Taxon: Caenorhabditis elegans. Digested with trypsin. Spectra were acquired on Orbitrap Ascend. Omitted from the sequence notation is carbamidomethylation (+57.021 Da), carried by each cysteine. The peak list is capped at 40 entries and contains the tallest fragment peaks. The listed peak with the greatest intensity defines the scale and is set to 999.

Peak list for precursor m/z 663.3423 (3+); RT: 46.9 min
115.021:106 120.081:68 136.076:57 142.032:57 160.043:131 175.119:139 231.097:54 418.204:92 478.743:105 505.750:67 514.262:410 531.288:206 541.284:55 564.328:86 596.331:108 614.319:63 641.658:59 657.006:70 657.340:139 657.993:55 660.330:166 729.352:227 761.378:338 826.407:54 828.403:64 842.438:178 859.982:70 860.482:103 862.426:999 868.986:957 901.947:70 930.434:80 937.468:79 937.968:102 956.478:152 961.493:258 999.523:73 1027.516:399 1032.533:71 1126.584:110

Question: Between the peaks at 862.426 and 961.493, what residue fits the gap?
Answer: The interval measures 99.067 and matches valine (V), residue mass 99.068.

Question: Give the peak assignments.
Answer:
175.119 → y1
418.204 → y3
531.288 → y4
660.330 → y5
761.378 → y6
862.426 → y7
961.493 → y8
1032.533 → y9
937.968 → y16 2+
729.352 → b6
842.438 → b7
956.478 → b8
478.743 → b8 2+
1027.516 → b9
514.262 → b9 2+
1126.584 → b10
614.319 → b11 2+
505.750 → b9-NH3 2+
999.523 → a9
657.340 → parent-H2O 3+
231.097 → internal TE

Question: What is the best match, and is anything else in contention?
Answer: IRDNTELNAVTTELQDR
Est. probability: 0.99